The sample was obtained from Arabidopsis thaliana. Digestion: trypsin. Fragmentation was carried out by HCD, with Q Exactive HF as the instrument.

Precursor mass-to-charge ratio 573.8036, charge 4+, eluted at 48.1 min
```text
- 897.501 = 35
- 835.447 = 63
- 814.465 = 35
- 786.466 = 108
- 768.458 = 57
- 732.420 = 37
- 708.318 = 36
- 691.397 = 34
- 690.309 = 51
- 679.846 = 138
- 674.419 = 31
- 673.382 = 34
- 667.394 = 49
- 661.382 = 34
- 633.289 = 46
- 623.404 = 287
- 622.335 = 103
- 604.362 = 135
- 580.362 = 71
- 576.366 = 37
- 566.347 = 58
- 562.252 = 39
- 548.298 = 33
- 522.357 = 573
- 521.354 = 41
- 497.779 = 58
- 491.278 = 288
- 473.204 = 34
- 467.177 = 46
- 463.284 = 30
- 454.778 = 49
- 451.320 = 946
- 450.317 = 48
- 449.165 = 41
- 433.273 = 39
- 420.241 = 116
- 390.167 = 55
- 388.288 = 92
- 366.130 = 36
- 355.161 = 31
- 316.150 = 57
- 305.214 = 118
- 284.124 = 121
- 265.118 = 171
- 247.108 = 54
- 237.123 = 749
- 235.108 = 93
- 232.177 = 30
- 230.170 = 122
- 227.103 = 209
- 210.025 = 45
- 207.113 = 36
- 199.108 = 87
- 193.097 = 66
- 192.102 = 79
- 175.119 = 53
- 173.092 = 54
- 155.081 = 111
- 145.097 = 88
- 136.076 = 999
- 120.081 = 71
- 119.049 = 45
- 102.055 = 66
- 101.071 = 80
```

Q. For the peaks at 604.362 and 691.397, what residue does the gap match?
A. Gap: 87.035 | Match: serine (S) | Residue mass: 87.032

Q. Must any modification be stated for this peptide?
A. Yes. Modification entry: a TMTpro tag on the N-terminus and a TMTpro tag on K16.

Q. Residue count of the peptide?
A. Residue count: 16.

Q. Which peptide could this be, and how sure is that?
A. [+304.2071]-DAISSGVDGYDAETRK[+304.2071]
Probability correct: 99%

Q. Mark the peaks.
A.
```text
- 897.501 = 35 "?"
- 835.447 = 63 "b6"
- 814.465 = 35 "?"
- 786.466 = 108 "?"
- 768.458 = 57 "?"
- 732.420 = 37 "?"
- 708.318 = 36 "?"
- 691.397 = 34 "b4"
- 690.309 = 51 "?"
- 679.846 = 138 "y9++"
- 674.419 = 31 "?"
- 673.382 = 34 "b4-H2O"
- 667.394 = 49 "?"
- 661.382 = 34 "?"
- 633.289 = 46 "?"
- 623.404 = 287 "?"
- 622.335 = 103 "y8++"
- 604.362 = 135 "b3"
- 580.362 = 71 "?"
- 576.366 = 37 "a3"
- 566.347 = 58 "?"
- 562.252 = 39 "?"
- 548.298 = 33 "?"
- 522.357 = 573 "?"
- 521.354 = 41 "?"
- 497.779 = 58 "?"
- 491.278 = 288 "b2"
- 473.204 = 34 "?"
- 467.177 = 46 "?"
- 463.284 = 30 "a2"
- 454.778 = 49 "y5++"
- 451.320 = 946 "y1"
- 450.317 = 48 "?"
- 449.165 = 41 "?"
- 433.273 = 39 "?"
- 420.241 = 116 "b1"
- 390.167 = 55 "?"
- 388.288 = 92 "?"
- 366.130 = 36 "?"
- 355.161 = 31 "?"
- 316.150 = 57 "?"
- 305.214 = 118 "whole tag"
- 284.124 = 121 "?"
- 265.118 = 171 "?"
- 247.108 = 54 "?"
- 237.123 = 749 "?"
- 235.108 = 93 "?"
- 232.177 = 30 "?"
- 230.170 = 122 "?"
- 227.103 = 209 "?"
- 210.025 = 45 "?"
- 207.113 = 36 "?"
- 199.108 = 87 "?"
- 193.097 = 66 "?"
- 192.102 = 79 "?"
- 175.119 = 53 "?"
- 173.092 = 54 "?"
- 155.081 = 111 "?"
- 145.097 = 88 "?"
- 136.076 = 999 "Y immonium"
- 120.081 = 71 "?"
- 119.049 = 45 "?"
- 102.055 = 66 "E immonium"
- 101.071 = 80 "?"
```

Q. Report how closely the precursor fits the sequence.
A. Theory gives m/z 573.8045; the error is then -1.6 ppm.

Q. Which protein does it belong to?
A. Protein TIC110, chloroplastic (TIC110, Q8LPR9), residues 572 to 587 (not unique: other genes encoding it, 3).

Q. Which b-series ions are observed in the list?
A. b1, b2, b3, b4 and b6.

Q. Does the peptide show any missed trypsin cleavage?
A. It contains 1, located after R15.